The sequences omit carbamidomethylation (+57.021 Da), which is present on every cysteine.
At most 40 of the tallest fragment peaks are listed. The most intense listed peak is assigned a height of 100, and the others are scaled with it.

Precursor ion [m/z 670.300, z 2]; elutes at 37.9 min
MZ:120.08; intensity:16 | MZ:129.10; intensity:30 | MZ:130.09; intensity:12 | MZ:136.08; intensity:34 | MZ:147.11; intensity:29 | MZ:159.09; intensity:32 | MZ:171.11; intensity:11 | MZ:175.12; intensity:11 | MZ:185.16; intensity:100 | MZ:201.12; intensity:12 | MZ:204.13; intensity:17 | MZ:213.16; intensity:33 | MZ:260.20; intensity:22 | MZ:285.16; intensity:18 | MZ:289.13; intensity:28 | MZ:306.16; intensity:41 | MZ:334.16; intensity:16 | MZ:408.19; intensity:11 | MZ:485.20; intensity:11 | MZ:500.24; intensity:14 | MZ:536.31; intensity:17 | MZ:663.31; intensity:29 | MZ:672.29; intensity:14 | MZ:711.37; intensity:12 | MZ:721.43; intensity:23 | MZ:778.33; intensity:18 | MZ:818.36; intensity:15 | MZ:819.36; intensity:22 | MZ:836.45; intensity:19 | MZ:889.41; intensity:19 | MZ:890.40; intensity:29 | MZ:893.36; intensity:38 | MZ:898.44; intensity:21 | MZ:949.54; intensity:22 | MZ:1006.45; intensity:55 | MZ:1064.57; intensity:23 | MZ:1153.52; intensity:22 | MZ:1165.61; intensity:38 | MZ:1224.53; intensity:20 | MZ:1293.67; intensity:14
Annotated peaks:
- 175.12: y1 +R
- 306.16: y2 +M
- 500.24: y4 +GH
- 663.31: y5 +Y
- 778.33: y6 +D
- 893.36: y7 +D
- 1006.45: y8 +I
- 1153.52: y9 +F
- 334.16: b2 +WF
- 289.13: y2-NH3
- 120.08: imm F
- 136.08: imm Y
- 159.09: imm W
Potential peptides:
  WFIDDYGHMR | secure, 99%
Mods: none; Precursor neutral mass: 1338.585 Da
Further peaks fit a co-eluting peptide: VLGTTDGAQTDLDGKFELK (3+), giving y1 147.11, b2 213.16, y2 260.20, y4 536.31, y6 721.43, y7 836.45, y8 949.54, y9 1064.57, y10 1165.61, y11 1293.67

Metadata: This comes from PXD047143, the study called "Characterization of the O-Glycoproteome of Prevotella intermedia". The sample was obtained from Prevotella intermedia ATCC 25611 = DSM 20706. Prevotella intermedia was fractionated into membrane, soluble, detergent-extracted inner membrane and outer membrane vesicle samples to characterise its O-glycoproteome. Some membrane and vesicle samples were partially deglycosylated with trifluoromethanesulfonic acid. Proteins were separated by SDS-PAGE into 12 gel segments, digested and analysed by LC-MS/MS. Experimental condition: strain: ATCC 25611. The peptides come from proteins digested with trypsin. Instrument used: Orbitrap Fusion Lumos.